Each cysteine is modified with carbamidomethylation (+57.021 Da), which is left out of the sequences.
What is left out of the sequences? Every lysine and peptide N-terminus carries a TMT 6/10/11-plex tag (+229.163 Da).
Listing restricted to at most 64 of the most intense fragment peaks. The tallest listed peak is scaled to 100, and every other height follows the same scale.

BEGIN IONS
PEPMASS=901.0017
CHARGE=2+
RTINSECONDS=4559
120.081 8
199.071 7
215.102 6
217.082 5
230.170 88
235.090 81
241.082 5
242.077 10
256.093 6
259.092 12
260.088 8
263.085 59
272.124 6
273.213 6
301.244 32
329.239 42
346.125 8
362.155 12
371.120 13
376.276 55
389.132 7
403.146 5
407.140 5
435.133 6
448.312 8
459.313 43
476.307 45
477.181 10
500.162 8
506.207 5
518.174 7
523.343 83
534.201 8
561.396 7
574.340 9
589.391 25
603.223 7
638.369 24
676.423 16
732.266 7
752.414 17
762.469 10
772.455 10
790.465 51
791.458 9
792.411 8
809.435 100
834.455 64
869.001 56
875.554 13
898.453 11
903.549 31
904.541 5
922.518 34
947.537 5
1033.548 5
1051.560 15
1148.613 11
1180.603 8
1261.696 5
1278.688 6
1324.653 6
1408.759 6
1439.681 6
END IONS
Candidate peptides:
- VFISNIPYDM(ox)K | 0.99
Precursor mass error: -0.5 ppm
Bond coverage: 8 of 10
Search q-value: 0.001
Residues the ladder does not order: P7-D9
Assigned peaks: y1 +K (376.276); y5 (898.453); b1 +V (329.239); b2 +F (476.307); b3 +I (589.391); b4 +S (676.423); b5 +N (790.465); b6 +I (903.549); b9 +PYD (1278.688); y2-CH4SO (459.313); y3-CH4SO (574.340); y5-CH4SO (834.455); y6-CH4SO (947.537); y8-CH4SO (1148.613); y9-CH4SO (1261.696); y10-CH4SO (1408.759); b5-H2O (772.455); a1 (301.244); a2 (448.312); a3 (561.396); a5 (762.469); a6 (875.554); prec-CH4SO^2 (869.001); F immonium (120.081); tag ion (230.170)

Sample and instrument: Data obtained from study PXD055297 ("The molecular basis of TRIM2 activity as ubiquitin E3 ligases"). The study's record names Homo sapiens and Mus musculus. The sample: method: TMT isobaric labelling, high pH reversed-phase fractionation, nanoLC-MS/MS DDA; fraction: fraction 7. The proteins were cleaved with trypsin. Note that fragmentation was by HCD.